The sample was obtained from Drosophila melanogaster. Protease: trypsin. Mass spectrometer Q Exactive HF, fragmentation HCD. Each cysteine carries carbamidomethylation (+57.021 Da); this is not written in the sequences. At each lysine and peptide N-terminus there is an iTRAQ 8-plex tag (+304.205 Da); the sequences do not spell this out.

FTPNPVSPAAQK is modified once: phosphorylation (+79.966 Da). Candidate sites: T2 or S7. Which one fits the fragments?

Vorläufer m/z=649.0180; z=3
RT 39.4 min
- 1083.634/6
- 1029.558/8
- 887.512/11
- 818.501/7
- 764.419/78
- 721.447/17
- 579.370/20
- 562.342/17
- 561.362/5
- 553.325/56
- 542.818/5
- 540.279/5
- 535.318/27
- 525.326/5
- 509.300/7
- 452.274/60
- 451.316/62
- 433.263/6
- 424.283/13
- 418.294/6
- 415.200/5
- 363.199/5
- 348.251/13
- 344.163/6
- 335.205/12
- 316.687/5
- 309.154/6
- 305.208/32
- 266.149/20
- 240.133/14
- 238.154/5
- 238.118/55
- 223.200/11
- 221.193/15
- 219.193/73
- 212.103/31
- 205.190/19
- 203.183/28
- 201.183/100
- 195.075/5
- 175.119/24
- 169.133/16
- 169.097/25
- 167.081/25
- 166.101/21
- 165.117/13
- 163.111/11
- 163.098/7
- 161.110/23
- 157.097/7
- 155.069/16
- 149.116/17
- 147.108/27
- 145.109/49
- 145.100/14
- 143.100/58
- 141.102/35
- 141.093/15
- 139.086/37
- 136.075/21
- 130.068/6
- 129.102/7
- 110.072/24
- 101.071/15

Position of the modification: S7. Written out: FTPNPVS[Phospho]PAAQK. The ion evidence from b2 at 553.325 and b4 at 764.419 matches a modified S7 and not a modification on T2.

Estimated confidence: 0.99
Assigned peaks:
ion	m/z
imm Q	101.071
internal PAA	240.133
cleaved tag	305.208
internal PNP	309.154
a1	424.283
y1	451.316
b1	452.274
a2	525.326
b2-H2O	535.318
b2	553.325
y2-H2O	561.362
y2-NH3	562.342
y2	579.370
y4	721.447
b4	764.419
y5	818.501
y6-H3PO4	887.512
b7-H3PO4	1029.558
y8-H3PO4	1083.634